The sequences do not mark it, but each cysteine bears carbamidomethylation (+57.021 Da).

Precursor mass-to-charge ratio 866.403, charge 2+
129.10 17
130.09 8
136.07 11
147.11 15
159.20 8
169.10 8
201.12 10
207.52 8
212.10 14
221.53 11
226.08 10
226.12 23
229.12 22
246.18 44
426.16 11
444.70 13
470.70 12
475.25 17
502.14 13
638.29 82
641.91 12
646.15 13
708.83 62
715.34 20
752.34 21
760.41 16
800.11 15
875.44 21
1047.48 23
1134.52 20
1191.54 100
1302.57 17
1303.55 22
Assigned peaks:
147.11	y1+ +K
246.18	y2+ +V
475.25	y4+ +ND
760.41	y7+ +TAL
875.44	y8+ +D
1047.48	y10+ +GD
1134.52	y11+ +S
1191.54	y12+ +G
708.83	y14++ +PQ
752.34	y15++ +S
229.12	b2+ +VE
129.10	y1-H2O+
130.09	y1-NH3+
1302.57	y13-NH3+
201.12	a2+
226.12	internal-PQ
Top hit: VESPQGSGDDTALNDVK (prob. 99%)
Modifications: none | Calculated mass: 1730.7959 Da | Cleavages seen: 10 of 16 | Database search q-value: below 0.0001 | Protein's organism: Mytilus edulis | Residues the ladder does not order: V1-E2, P4-Q5, G8-D9, T11-L13, N14-D15

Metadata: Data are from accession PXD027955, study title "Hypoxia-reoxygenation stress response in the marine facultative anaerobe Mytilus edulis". The biological source of the sample is Mytilus edulis. Conditions of this sample: material: digestive gland mitochondria; extract: phosphoprotein enrichment; treatment: normoxic control. The protein sample was treated with trypsin for digestion. Which instrument? Q Exactive.